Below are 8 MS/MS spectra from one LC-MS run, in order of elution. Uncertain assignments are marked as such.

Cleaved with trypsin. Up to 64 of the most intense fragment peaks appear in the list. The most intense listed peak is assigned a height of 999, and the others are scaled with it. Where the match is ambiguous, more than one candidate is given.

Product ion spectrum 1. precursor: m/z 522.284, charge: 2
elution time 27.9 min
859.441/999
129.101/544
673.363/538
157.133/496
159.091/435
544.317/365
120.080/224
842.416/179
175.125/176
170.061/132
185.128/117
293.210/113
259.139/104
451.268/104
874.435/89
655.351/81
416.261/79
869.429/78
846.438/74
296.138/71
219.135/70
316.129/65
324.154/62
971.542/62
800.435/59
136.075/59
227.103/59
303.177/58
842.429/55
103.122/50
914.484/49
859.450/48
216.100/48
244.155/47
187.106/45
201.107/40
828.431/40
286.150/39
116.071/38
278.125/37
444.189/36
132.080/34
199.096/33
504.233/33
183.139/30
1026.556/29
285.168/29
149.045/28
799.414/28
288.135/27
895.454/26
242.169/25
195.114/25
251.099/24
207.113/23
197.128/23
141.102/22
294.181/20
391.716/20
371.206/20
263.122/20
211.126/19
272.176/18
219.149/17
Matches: {"AIWEQIQR": "99%"}
Precursor neutral mass: 1042.553 Da
Peaks accounted for:
157.133 → a2
159.091 → imm(W)
185.128 → b2
285.168 → y2-H2O
286.150 → y2-NH3
288.135 → int(WE-CO)
303.177 → y2
316.129 → int(WE)
371.206 → b3
416.261 → y3
444.189 → int(WEQ)
544.317 → y4
655.351 → y5-H2O
673.363 → y5
842.416 → y6-NH3
859.441 → y6

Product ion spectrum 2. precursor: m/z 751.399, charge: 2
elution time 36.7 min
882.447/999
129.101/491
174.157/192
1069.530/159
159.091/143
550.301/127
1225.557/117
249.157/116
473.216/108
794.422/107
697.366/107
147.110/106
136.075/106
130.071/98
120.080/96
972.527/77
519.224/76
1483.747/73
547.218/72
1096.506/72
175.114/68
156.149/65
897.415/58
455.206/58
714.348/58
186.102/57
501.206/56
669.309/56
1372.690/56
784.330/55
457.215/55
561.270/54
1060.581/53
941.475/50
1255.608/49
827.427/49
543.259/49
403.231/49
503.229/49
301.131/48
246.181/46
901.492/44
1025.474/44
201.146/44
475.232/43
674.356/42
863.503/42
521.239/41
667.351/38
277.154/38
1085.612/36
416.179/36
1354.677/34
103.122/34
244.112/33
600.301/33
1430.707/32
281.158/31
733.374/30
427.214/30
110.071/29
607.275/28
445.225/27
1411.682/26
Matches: {"KGDDLANINQWVK selected as M+1": "99%"}
Precursor neutral mass: 1500.783 Da (M+1 peak)
Peaks accounted for:
129.101 → y1-H2O
159.091 → imm(W)
246.181 → y2
416.179 → b4
600.301 → b6
674.356 → y5
714.348 → b7
827.427 → b8
901.492 → y7
941.475 → b9
972.527 → y8
1069.530 → b10
1085.612 → y9
1255.608 → b11
1354.677 → b12
1372.690 → y12

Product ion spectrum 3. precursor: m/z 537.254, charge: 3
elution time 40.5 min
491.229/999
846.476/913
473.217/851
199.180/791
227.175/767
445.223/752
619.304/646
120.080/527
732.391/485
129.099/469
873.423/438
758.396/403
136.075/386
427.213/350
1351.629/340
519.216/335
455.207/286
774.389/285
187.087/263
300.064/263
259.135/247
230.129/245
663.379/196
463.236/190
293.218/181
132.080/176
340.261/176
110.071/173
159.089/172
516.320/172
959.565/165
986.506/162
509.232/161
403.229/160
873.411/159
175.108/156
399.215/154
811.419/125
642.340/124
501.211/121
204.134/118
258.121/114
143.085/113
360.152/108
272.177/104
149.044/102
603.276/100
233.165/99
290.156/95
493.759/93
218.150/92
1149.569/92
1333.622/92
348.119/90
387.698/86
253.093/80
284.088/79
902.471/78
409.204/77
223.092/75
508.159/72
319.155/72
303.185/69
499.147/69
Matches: {"AWDSYIDHEFVAR selected as M+1": "70%"}
Precursor neutral mass: 1608.740 Da (M+1 peak)
Peaks accounted for:
110.071 → imm(H)
120.080 → imm(F)
136.075 → imm(Y)
159.089 → imm(W)
230.129 → a2
258.121 → b2
493.759 → y8++
758.396 → y6
873.423 → y7
986.506 → y8
1149.569 → y9
1333.622 → y11-H2O
1351.629 → y11

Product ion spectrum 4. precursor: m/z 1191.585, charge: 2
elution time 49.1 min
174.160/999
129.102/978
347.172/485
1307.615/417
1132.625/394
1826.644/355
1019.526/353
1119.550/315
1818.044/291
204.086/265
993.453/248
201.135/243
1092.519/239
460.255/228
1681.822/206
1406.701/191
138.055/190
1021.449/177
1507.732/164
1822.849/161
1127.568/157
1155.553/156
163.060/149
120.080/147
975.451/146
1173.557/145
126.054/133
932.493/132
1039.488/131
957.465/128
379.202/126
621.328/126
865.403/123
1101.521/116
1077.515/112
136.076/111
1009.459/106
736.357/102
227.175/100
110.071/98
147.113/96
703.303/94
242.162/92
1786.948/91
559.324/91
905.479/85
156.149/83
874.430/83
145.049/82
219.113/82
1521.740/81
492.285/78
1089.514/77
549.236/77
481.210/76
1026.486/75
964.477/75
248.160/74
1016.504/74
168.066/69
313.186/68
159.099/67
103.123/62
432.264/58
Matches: {"FAQLVEDATVNTVQEDEIMTK selected as M+1": "99%"}
Precursor neutral mass: 2381.155 Da (M+1 peak)
Peaks accounted for:
120.080 → imm(F)
129.102 → y1-H2O
147.113 → y1
219.113 → b2
248.160 → y2
313.186 → int(AQL)
347.172 → b3
379.202 → y3
432.264 → a4
460.255 → b4
492.285 → y4
559.324 → b5
621.328 → y5
736.357 → y6
865.403 → y7
874.430 → b8
957.465 → b9-H2O
975.451 → y8-H2O
993.453 → y8
1092.519 → y9
1307.615 → y11
1507.732 → y13
1822.849 → y16

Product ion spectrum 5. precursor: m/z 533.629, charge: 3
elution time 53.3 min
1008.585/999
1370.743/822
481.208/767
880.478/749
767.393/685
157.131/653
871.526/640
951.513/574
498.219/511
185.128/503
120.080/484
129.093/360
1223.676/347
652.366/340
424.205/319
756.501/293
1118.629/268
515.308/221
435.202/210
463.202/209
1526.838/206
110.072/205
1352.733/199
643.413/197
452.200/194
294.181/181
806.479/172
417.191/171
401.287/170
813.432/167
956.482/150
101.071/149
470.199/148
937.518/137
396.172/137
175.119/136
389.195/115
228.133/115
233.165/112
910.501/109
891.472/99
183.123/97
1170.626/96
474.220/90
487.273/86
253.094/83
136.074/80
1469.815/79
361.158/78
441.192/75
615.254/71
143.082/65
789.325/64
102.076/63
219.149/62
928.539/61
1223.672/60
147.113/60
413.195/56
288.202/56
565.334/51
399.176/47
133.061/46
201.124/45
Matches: {"AGVFSQHDLEILLR selected as M+1": "99%"}
Precursor neutral mass: 1597.865 Da (M+1 peak)
Peaks accounted for:
101.071 → a2
110.072 → imm(H)
120.080 → imm(F)
175.119 → y1
228.133 → b3
288.202 → y2
401.287 → y3
643.413 → y5
756.501 → y6
871.526 → y7
1008.585 → y8
1118.629 → y9-H2O
1223.676 → y10
1352.733 → y11-H2O
1370.743 → y11
1469.815 → y12
1526.838 → y13

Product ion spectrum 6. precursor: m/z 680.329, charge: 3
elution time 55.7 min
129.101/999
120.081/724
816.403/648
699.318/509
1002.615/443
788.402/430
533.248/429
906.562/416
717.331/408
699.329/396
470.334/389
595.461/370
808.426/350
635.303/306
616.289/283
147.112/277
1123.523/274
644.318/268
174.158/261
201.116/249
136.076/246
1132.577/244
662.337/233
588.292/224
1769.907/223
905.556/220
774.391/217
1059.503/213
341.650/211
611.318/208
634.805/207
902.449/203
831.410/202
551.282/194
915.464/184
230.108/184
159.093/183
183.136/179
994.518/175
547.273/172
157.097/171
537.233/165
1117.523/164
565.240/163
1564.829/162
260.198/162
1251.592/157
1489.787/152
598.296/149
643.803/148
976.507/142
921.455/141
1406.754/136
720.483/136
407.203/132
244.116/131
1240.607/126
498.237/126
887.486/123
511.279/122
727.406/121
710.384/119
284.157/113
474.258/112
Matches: {"RFDNPSVVSDFYLM[+15.9949]FGK selected as M+1": "99%"}
Precursor neutral mass: 2037.965 Da (M+1 peak)
Peaks accounted for:
120.081 → imm(F)
129.101 → y1-H2O
136.076 → imm(Y)
147.112 → y1
498.237 → y4
533.248 → b4
611.318 → y5
699.318 → b6-H2O
710.384 → y6-CH4SO
717.331 → b6
774.391 → y6
788.402 → a7
816.403 → b7
915.464 → b8
921.455 → y7
1117.523 → b10
1123.523 → y9

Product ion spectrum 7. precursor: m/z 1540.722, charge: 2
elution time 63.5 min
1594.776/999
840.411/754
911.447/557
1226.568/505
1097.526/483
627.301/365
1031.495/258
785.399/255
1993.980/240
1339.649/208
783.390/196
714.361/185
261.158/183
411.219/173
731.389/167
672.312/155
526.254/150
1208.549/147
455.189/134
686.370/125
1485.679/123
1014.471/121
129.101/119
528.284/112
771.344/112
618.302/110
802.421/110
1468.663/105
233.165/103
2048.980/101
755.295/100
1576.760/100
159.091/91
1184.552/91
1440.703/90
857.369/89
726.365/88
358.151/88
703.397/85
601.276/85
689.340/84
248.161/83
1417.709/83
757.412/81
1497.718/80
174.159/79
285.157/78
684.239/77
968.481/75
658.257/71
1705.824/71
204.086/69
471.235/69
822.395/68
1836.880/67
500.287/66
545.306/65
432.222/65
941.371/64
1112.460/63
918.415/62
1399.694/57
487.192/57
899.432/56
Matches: {"IFIGNWAGGDPDNQPGTIEWAGGVTDYTK selected as M+1": "99%"}
Precursor neutral mass: 3079.429 Da (M+1 peak)
Peaks accounted for:
129.101 → y1-H2O
159.091 → imm(W)
233.165 → a2
248.161 → y2
261.158 → b2
285.157 → int(IGN)
358.151 → int(GNW)
411.219 → y3
432.222 → int(FIGN)
455.189 → int(PDNQ)
471.235 → int(IGNW)
526.254 → y4
528.284 → b5-NH3
545.306 → b5
627.301 → y5
703.397 → a6
714.361 → b6-NH3
726.365 → y6
731.389 → b6
783.390 → y7
785.399 → b7-NH3
802.421 → b7
822.395 → y8-H2O
840.411 → y8
899.432 → b9-NH3
911.447 → y9
1014.471 → b10-NH3
1031.495 → b10
1097.526 → y10
1208.549 → y11-H2O
1226.568 → y11
1339.649 → y12
1440.703 → y13
1468.663 → b14-NH3
1485.679 → b14
1497.718 → y14
1576.760 → y15-H2O
1594.776 → y15
1705.824 → y16-NH3
1836.880 → y17
2048.980 → y19

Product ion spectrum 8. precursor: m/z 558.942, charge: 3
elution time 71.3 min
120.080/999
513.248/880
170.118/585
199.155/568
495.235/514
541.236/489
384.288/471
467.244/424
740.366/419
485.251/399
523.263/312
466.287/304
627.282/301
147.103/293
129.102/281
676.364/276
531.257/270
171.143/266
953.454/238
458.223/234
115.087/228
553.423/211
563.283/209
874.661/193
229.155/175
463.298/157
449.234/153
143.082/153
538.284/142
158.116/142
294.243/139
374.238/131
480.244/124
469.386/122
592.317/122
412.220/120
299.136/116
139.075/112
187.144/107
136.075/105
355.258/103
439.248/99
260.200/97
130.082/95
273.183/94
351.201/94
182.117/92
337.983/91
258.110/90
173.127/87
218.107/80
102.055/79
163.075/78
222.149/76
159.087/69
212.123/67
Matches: {"AADSLTDFLIM[+15.9949]EGFK selected as M+1": "95%"}
Precursor neutral mass: 1673.804 Da (M+1 peak)
Peaks accounted for:
102.055 → imm(E)
115.087 → a2
120.080 → imm(F)
129.102 → y1-H2O
143.082 → b2
258.110 → b3
351.201 → y3
458.223 → b5
480.244 → y4
563.283 → y5-CH4SO
627.282 → y5
676.364 → y6-CH4SO
740.366 → y6